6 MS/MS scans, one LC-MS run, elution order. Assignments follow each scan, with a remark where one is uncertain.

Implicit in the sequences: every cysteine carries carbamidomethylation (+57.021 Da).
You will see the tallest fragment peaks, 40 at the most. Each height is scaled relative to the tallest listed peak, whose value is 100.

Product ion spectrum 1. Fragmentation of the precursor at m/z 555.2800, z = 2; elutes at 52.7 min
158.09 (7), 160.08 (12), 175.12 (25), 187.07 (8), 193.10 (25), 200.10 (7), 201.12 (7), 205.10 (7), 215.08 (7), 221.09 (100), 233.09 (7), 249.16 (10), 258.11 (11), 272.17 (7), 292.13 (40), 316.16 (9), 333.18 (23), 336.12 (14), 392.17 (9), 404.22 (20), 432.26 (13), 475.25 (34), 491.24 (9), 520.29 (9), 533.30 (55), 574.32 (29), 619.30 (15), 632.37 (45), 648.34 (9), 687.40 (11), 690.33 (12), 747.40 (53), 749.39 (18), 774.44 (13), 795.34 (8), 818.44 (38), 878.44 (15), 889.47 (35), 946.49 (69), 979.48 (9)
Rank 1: YGAADVTVSAR
Confidence in the match: 90%
Labelled peaks: [(158.09, "y(1)-NH3+"), (175.12, "y(1)+"), (187.07, "internal-AD"), (193.10, "a(2)+"), (200.10, "internal-GAA"), (201.12, "internal-VT"), (221.09, "b(2)+"), (258.11, "internal-AAD"), (292.13, "b(3)+"), (316.16, "y(3)-NH3+"), (432.26, "y(4)+"), (533.30, "y(5)+"), (632.37, "y(6)+"), (747.40, "y(7)+"), (818.44, "y(8)+"), (889.47, "y(9)+"), (946.49, "y(10)+")]
Probable second peptide in the scan: MTETQFTPR (2+), giving b(2)+ 233.09, y(2)+ 272.17, y(4)+ 520.29, y(5)+ 648.34, y(6)+ 749.39, y(7)+ 878.44, y(8)+ 979.48

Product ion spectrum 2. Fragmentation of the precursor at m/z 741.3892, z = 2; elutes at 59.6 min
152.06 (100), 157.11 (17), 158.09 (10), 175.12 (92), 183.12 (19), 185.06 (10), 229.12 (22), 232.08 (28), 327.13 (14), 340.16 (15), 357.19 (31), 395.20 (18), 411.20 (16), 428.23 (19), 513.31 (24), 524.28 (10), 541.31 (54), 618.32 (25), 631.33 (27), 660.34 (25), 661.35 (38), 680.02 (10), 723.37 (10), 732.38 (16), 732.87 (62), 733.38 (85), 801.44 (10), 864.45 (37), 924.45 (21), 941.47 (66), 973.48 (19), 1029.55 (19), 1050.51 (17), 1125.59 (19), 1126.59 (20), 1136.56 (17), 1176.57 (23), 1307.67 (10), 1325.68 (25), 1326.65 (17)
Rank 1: RAEALPPELSGGER
Confidence in the match: 90%
Labelled peaks: [(157.11, "y(1)-H2O+"), (158.09, "y(1)-NH3+"), (175.12, "y(1)+"), (340.16, "b(3)-NH3+"), (357.19, "b(3)+"), (411.20, "b(4)-NH3+"), (428.23, "b(4)+"), (513.31, "a(5)+"), (524.28, "b(5)-NH3+"), (541.31, "b(5)+"), (618.32, "y(6)+"), (732.38, "p-H2O++"), (732.87, "p-NH3++"), (733.38, "p-NH3++ M+1"), (864.45, "b(8)+"), (924.45, "y(9)-NH3+"), (941.47, "y(9)+"), (1125.59, "y(11)+"), (1126.59, "y(11)+ M+1"), (1307.67, "b(13)+"), (1325.68, "y(13)+")]

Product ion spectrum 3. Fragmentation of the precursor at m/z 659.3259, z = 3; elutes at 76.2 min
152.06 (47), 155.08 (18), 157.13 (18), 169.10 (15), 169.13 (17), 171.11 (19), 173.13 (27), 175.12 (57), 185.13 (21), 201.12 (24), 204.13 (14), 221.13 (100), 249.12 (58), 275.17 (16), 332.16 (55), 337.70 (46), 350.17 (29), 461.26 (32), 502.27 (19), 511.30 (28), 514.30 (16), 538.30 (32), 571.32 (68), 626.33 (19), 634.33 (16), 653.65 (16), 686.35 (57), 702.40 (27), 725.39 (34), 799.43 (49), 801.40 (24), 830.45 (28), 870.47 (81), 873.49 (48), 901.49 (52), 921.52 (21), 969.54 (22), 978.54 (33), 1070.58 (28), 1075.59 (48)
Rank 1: ASRDEAACAAALDELTRR
Confidence in the match: 60%
Labelled peaks: [(175.12, "y(1)+"), (337.70, "y(5)++"), (653.65, "p-NH3+++")]
Probable second peptide in the scan: STRLPFQAPGPVVDHGGIK (3+), giving y(5)+ 511.30, y(6)+ 626.33, b(6)+ 702.40, y(7)+ 725.39, b(7)+ 830.45, b(8)+ 901.49, y(9)+ 921.52, y(10)+ 978.54, y(11)+ 1075.59

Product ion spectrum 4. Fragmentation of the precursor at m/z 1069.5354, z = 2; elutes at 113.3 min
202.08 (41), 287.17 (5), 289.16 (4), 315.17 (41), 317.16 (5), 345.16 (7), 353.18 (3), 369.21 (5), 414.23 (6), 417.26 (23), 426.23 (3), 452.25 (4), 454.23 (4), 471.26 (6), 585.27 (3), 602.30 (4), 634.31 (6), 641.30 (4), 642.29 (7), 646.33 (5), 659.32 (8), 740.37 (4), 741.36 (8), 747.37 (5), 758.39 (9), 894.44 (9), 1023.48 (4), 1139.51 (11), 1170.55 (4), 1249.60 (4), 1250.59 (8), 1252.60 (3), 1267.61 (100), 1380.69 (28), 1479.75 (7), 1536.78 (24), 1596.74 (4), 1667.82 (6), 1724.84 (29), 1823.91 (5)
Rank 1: SNLVGMGVIPFEFTGGDNRK
Confidence in the match: 99%
Labelled peaks: [(202.08, "b(2)+"), (287.17, "a(3)+"), (315.17, "b(3)+"), (345.16, "internal-VGMG"), (414.23, "b(4)+"), (417.26, "y(3)+"), (454.23, "b(5)-NH3+"), (471.26, "b(5)+"), (585.27, "b(6)-NH3+"), (602.30, "b(6)+"), (634.31, "y(11)++"), (641.30, "b(7)-H2O+"), (642.29, "b(7)-NH3+"), (646.33, "y(6)+"), (659.32, "b(7)+"), (741.36, "b(8)-NH3+"), (747.37, "y(7)+"), (758.39, "b(8)+"), (894.44, "y(8)+"), (1023.48, "y(9)+"), (1170.55, "y(10)+"), (1249.60, "y(11)-H2O+"), (1250.59, "y(11)-NH3+"), (1267.61, "y(11)+"), (1380.69, "y(12)+"), (1479.75, "y(13)+"), (1536.78, "y(14)+"), (1667.82, "y(15)+"), (1724.84, "y(16)+"), (1823.91, "y(17)+")]

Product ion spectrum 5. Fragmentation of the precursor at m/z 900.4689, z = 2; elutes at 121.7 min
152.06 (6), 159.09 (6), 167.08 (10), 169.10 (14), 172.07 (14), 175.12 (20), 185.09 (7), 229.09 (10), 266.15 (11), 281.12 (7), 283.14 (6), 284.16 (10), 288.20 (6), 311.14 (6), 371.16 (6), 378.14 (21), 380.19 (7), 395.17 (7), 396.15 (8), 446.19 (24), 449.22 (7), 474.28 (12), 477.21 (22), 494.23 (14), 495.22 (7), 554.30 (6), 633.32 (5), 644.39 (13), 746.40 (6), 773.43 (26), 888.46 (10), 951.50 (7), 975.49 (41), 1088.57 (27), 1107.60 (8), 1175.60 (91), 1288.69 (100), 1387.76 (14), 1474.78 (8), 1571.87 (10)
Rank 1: NGGPSVLSLSDEGLWLR
Confidence in the match: 99%
Labelled peaks: [(159.09, "imm(W)"), (167.08, "internal-PS-H2O"), (172.07, "b(2)+"), (175.12, "y(1)+"), (185.09, "internal-PS"), (229.09, "b(3)+"), (266.15, "internal-PSV-H2O"), (284.16, "internal-PSV"), (288.20, "y(2)+"), (395.17, "b(5)-H2O+"), (396.15, "b(5)-NH3+"), (474.28, "y(3)+"), (494.23, "b(6)-H2O+"), (495.22, "b(6)-NH3+"), (644.39, "y(5)+"), (773.43, "y(6)+"), (888.46, "y(7)+"), (975.49, "y(8)+"), (1088.57, "y(9)+"), (1175.60, "y(10)+"), (1288.69, "y(11)+"), (1387.76, "y(12)+"), (1474.78, "y(13)+")]

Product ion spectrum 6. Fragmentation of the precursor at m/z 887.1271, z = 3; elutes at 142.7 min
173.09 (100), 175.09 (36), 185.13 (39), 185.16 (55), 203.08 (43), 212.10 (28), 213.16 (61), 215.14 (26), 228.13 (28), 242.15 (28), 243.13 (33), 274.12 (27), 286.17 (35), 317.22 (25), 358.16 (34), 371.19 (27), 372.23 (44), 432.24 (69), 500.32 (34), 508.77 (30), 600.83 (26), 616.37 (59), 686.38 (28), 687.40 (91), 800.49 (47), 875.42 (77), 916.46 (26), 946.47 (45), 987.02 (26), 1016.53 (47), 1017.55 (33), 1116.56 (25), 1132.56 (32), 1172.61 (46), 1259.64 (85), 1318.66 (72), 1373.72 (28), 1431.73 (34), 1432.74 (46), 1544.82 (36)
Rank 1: TALEDASSVAGLLITTEAMVADKPQK
Confidence in the match: 90%
Labelled peaks: [(173.09, "b(2)+"), (228.13, "internal-VAG"), (242.15, "y(4)-NH3++"), (286.17, "b(3)+"), (358.16, "internal-LED"), (372.23, "y(3)+"), (500.32, "y(4)+"), (686.38, "y(6)+"), (1116.56, "y(10)+"), (1318.66, "y(12)+"), (1431.73, "y(13)+"), (1432.74, "y(13)+ M+1"), (1544.82, "y(14)+")]

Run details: Organisms in this study: Alteromonas macleodii and Ruegeria pomeroyi DSS-3. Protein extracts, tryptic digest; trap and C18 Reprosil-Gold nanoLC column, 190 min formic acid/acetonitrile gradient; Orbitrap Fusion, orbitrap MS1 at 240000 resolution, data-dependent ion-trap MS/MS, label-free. Experimental condition: strain: DSS-3; material: cells; medium: glucose + acetate. Digestion enzyme: trypsin. Tandem mass spectra were obtained on Orbitrap Fusion.